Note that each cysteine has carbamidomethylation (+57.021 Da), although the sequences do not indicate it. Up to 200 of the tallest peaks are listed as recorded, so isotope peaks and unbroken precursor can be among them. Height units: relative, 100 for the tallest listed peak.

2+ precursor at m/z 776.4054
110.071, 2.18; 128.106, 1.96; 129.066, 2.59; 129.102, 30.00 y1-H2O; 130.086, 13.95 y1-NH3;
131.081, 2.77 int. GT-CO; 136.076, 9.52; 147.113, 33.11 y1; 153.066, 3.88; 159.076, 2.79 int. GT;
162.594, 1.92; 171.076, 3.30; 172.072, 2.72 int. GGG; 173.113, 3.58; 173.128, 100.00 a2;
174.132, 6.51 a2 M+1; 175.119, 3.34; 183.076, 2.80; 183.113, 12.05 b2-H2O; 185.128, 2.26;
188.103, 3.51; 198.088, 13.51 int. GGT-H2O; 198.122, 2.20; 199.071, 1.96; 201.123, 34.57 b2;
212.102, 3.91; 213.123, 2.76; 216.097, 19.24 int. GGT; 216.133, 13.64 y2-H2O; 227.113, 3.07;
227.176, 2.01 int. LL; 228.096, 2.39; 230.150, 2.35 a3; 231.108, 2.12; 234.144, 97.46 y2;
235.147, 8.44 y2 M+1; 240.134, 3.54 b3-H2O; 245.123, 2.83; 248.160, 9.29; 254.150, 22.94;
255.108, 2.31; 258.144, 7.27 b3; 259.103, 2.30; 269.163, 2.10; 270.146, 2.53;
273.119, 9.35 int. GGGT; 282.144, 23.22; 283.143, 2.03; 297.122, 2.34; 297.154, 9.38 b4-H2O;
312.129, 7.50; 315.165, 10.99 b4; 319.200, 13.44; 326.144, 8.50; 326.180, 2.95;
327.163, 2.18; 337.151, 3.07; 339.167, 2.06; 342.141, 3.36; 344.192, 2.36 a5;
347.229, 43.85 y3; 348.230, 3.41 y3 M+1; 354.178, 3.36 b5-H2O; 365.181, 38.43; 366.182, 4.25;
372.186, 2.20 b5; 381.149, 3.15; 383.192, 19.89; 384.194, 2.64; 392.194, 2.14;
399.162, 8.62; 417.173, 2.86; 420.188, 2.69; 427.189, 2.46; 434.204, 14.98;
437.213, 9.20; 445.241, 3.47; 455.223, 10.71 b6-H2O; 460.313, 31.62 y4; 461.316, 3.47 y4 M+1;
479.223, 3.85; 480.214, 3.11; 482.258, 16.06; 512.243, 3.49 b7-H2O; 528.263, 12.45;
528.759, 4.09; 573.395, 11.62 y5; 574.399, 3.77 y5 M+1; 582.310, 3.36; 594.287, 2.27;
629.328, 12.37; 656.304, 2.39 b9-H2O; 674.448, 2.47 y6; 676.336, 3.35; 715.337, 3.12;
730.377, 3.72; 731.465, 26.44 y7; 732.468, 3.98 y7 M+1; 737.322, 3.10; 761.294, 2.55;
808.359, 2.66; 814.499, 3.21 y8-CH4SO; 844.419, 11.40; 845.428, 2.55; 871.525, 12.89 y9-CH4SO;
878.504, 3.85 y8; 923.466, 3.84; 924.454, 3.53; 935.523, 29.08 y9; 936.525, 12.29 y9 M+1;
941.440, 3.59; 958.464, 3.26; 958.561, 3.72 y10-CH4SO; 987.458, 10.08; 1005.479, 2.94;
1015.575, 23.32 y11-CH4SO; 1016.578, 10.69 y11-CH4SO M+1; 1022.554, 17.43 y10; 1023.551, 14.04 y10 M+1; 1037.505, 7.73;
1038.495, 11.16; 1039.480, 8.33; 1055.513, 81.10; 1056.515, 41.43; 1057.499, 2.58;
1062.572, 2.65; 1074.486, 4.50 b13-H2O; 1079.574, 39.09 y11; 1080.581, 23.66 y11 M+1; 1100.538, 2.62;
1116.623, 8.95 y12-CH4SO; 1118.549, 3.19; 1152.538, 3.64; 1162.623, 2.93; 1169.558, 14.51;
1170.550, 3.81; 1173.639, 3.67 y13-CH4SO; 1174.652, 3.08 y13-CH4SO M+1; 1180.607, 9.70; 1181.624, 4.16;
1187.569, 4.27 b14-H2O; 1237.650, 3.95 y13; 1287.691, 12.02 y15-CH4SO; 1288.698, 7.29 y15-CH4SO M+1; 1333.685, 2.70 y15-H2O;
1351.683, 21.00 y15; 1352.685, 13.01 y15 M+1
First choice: SLGGGTGSGM[Oxidation]GTLLISK
Posterior probability: 99%
Molecular formula: C64H114N18O24S; Mass error: -0.7 ppm; Termini: one end was not made by the enzyme; Order not shown by the fragments: S1-L2

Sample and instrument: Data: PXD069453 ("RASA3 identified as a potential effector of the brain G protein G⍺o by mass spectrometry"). The sample originates from Mus musculus. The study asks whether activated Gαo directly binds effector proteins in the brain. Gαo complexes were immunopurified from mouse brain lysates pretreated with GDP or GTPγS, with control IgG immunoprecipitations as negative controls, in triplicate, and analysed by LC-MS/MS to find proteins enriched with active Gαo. Sample details: material: whole brain lysate immunoprecipitate; treatment: control IgG IP; extract: gel plug in-gel tryptic digest. Proteins were proteolysed with trypsin. Run on Q Exactive Plus.